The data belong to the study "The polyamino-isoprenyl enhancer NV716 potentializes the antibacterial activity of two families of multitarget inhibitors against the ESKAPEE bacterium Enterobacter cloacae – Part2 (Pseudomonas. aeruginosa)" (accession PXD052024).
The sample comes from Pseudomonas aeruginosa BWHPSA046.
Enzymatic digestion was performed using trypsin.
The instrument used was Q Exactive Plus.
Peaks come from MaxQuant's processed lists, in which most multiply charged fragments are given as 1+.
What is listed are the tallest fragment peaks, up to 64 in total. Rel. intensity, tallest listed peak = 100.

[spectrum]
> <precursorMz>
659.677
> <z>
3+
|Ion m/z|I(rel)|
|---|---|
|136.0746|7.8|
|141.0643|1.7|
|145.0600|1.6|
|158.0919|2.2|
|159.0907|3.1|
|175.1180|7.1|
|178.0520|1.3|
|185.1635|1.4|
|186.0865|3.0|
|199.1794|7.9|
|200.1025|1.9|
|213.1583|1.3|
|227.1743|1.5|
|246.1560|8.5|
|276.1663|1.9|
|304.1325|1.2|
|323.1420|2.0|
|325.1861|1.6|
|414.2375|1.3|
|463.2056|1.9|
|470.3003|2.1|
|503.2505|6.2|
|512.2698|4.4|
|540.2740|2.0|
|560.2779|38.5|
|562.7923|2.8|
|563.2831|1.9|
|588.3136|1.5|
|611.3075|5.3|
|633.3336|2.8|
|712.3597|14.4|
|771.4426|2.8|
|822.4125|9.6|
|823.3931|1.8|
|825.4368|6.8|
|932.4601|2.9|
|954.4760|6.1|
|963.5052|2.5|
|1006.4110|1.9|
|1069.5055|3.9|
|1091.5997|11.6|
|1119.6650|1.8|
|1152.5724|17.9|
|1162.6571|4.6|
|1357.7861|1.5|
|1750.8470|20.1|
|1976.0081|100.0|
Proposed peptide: LISRPGFHDELTAYTTR - almost certain
Formula: C88H137N25O27
Calculated mass: 1976.0116 Da
Explained intensity: 36%
Backbone bonds with an ion: 12 of 16
Protein: Glutamate-1-semialdehyde 2,1-aminomutase (hemL, P48247)
Measured neutral mass: 1976.009 Da
Peak identities: Imm-Y = 136.0746, y1-NH3 = 158.0919, y1 = 175.1180, a2 = 199.1794, b2 = 227.1743, y2 = 276.1663, b4 = 470.3003, b9^2 = 512.2698, y4 = 540.2740, y5 = 611.3075, b11^2 = 633.3336, y6 = 712.3597, b7 = 771.4426, y14-H2O^2 = 823.3931, y7 = 825.4368, y16^2 = 932.4601, y8 = 954.4760, y9 = 1069.5055, b10 = 1152.5724, y15 = 1750.8470